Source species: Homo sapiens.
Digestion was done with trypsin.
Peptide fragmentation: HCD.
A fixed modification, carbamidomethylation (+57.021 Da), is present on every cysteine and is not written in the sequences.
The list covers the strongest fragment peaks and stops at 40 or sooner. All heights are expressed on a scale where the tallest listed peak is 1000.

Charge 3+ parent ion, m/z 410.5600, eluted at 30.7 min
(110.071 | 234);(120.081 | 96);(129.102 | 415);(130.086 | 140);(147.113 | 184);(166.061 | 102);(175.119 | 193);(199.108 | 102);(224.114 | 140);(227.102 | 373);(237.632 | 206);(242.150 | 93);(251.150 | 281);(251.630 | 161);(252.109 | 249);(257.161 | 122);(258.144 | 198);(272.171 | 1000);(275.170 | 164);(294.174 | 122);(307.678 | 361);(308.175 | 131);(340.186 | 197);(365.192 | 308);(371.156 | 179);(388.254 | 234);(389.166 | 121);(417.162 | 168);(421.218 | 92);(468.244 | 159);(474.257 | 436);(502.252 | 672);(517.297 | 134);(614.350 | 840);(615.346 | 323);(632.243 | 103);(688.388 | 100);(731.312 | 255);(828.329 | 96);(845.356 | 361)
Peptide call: IHNHLPEIQK selected as M+1
P(correct): 0.90
Modified residues: none
Share of listed intensity explained: 65%
Cleavages seen: 8 of 9
From protein: Mitochondrial inner membrane protein OXA1L (OXA1L, Q15070)
Organism: Homo sapiens
Neutral mass: 1228.658 Da (M+1 peak)
Order taken from the database: I1-H2
Peak annotations: 614.350 is y5, 502.252 is b4, 474.257 is a4, 129.102 is y1-H2O, 227.102 is internal PE, 307.678 is y5^2+, 365.192 is b3, 251.150 is b2, 252.109 is internal HN, 110.071 is imm H, 388.254 is y3, 258.144 is y2-NH3, 340.186 is internal LPE, 147.113 is y1, 275.170 is y2, 251.630 is b4^2+, 468.244 is internal PEIQ, 224.114 is internal HN-CO, 130.086 is y1-NH3, 517.297 is y4, 257.161 is y2-H2O, 389.166 is internal HNH, 199.108 is internal PE-CO, 242.150 is internal IQ, 421.218 is b7^2+